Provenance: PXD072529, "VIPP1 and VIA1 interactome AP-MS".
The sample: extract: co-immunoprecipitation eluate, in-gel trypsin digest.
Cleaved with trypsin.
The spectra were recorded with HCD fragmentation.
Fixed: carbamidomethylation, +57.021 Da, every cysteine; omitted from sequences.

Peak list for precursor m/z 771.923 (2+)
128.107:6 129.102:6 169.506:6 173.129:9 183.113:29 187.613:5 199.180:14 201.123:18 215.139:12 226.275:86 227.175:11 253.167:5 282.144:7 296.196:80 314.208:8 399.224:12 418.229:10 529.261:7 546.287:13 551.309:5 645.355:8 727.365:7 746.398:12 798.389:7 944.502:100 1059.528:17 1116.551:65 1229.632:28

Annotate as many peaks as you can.
129.102: y1-H2O, 173.129: a2, 183.113: b2-H2O, 199.180: int LL-CO, 201.123: b2, 215.139: int TL, 227.175: int LL, 296.196: b3-H2O, 314.208: b3, 399.224: int LLGD, 418.229: y4, 529.261: y5-NH3, 546.287: y5, 645.355: y6, 746.398: y7, 944.502: y9, 1059.528: y10, 1116.551: y11, 1229.632: y12

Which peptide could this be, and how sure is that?
VTLLGDPTTVQAEAK (prob. 0.99)

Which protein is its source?
Phosphate acetyltransferase (CHLRE_17g699000v5, A0A2K3CNT9, Chlamydomonas reinhardtii), residues 518 to 532.